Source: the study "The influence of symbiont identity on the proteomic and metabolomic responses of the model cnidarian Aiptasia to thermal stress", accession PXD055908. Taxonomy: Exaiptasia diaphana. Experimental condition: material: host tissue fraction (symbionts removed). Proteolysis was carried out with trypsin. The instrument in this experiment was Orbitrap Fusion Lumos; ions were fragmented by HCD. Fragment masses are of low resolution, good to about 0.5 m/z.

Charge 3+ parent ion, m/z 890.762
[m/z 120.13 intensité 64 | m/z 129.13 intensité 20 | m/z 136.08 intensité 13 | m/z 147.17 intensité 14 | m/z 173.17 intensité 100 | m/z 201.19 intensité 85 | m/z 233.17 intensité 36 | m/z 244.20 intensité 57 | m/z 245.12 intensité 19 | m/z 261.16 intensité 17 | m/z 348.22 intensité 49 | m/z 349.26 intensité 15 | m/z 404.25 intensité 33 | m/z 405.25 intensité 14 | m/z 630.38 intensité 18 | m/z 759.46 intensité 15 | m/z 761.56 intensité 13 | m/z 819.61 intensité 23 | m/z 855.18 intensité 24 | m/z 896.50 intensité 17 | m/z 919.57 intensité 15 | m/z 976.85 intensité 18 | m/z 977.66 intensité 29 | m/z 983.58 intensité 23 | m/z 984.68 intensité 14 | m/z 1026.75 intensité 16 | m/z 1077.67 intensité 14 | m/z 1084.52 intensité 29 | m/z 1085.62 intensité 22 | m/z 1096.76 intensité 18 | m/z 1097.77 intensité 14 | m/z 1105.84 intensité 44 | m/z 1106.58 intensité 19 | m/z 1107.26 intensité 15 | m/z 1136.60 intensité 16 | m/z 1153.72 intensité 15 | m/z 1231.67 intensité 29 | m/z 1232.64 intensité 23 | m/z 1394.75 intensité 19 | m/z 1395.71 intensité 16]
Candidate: TVFLGTVDEADQYFTSHELLC[Carbamidomethyl]PK - 99%
Molecular formula: C120H180N28O39S; Explained intensity: 79%; Cleavages seen: 19 of 22; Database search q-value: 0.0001; Protein: ABC transporter domain-containing protein (A0A913XAU3); Precursor neutral mass: 2669.264 Da; Order taken from the database: T1-V2, G5-T6, D11-Q12
Peaks accounted for:
- a2, 173.17
- b2, 201.19
- imm(F), 120.13
- y2, 244.20
- b3, 348.22
- y19²⁺, 1105.84
- y3, 404.25
- y9, 1084.52
- y10, 1231.67
- y14²⁺, 855.18
- y8, 983.58
- y10 13C, 1232.64
- y13²⁺, 819.61
- y9 13C, 1085.62
- y1-H2O, 129.13
- y11, 1394.75
- y5, 630.38
- y16²⁺, 976.85
- y19-H2O²⁺, 1096.76
- y7, 896.50
- y11 13C, 1395.71
- y17²⁺, 1026.75
- y6, 759.46
- y15²⁺, 919.57
- y1, 147.17
- b19²⁺, 1077.67
- y8 13C, 984.68
- imm(Y), 136.08